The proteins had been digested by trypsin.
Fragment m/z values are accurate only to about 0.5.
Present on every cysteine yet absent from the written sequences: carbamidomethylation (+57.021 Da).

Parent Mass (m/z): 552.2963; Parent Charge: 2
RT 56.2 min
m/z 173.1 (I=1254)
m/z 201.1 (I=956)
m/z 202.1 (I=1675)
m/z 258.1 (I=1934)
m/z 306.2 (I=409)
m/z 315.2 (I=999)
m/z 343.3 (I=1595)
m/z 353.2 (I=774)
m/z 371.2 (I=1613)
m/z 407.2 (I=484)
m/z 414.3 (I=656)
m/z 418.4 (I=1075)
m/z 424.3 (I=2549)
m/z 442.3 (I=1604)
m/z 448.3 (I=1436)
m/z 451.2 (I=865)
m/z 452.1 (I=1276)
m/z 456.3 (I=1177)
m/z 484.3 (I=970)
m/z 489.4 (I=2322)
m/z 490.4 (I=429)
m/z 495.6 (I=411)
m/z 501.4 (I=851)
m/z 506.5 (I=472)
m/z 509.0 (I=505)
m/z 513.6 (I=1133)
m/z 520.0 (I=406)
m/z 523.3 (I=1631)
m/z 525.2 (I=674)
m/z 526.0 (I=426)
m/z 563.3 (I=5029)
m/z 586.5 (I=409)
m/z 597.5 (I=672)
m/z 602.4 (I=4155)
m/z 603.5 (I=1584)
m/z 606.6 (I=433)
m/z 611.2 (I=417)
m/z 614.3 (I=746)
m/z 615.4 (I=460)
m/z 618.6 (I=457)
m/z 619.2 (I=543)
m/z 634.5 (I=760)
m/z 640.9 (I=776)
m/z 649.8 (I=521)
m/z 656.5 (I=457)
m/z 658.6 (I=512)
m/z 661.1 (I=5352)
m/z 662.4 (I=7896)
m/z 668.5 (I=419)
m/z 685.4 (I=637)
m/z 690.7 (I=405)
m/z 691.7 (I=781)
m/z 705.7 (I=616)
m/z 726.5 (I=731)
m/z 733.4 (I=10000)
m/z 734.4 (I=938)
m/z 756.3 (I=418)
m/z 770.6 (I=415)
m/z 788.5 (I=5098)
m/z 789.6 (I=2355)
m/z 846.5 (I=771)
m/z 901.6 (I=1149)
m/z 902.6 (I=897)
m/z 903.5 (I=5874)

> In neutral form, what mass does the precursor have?
The value is 1102.578 Da, the product of (m/z − 1.00728) and 2.

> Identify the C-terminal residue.
Arginine (R)

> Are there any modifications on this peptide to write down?
No.

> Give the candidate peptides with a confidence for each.
  SLGLAVDWSR	almost certain, 99%

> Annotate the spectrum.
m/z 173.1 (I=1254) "a2+"
m/z 201.1 (I=956) "b2+"
m/z 202.1 (I=1675) "none"
m/z 258.1 (I=1934) "b3+"
m/z 306.2 (I=409) "none"
m/z 315.2 (I=999) "none"
m/z 343.3 (I=1595) "a4+"
m/z 353.2 (I=774) "b4-H2O+"
m/z 371.2 (I=1613) "b4+"
m/z 407.2 (I=484) "none"
m/z 414.3 (I=656) "a5+"
m/z 418.4 (I=1075) "none"
m/z 424.3 (I=2549) "b5-H2O+"
m/z 442.3 (I=1604) "b5+"
m/z 448.3 (I=1436) "y3+"
m/z 451.2 (I=865) "none"
m/z 452.1 (I=1276) "none"
m/z 456.3 (I=1177) "none"
m/z 484.3 (I=970) "none"
m/z 489.4 (I=2322) "none"
m/z 490.4 (I=429) "none"
m/z 495.6 (I=411) "none"
m/z 501.4 (I=851) "none"
m/z 506.5 (I=472) "none"
m/z 509.0 (I=505) "y9++"
m/z 513.6 (I=1133) "none"
m/z 520.0 (I=406) "none"
m/z 523.3 (I=1631) "b6-H2O+"
m/z 525.2 (I=674) "none"
m/z 526.0 (I=426) "none"
m/z 563.3 (I=5029) "y4+"
m/z 586.5 (I=409) "none"
m/z 597.5 (I=672) "none"
m/z 602.4 (I=4155) "none"
m/z 603.5 (I=1584) "none"
m/z 606.6 (I=433) "none"
m/z 611.2 (I=417) "none"
m/z 614.3 (I=746) "none"
m/z 615.4 (I=460) "none"
m/z 618.6 (I=457) "none"
m/z 619.2 (I=543) "none"
m/z 634.5 (I=760) "none"
m/z 640.9 (I=776) "none"
m/z 649.8 (I=521) "none"
m/z 656.5 (I=457) "b7+"
m/z 658.6 (I=512) "none"
m/z 661.1 (I=5352) "none"
m/z 662.4 (I=7896) "y5+"
m/z 668.5 (I=419) "none"
m/z 685.4 (I=637) "none"
m/z 690.7 (I=405) "none"
m/z 691.7 (I=781) "none"
m/z 705.7 (I=616) "none"
m/z 726.5 (I=731) "none"
m/z 733.4 (I=10000) "y6+"
m/z 734.4 (I=938) "y6+ 13C"
m/z 756.3 (I=418) "none"
m/z 770.6 (I=415) "none"
m/z 788.5 (I=5098) "none"
m/z 789.6 (I=2355) "none"
m/z 846.5 (I=771) "y7+"
m/z 901.6 (I=1149) "none"
m/z 902.6 (I=897) "none"
m/z 903.5 (I=5874) "y8+"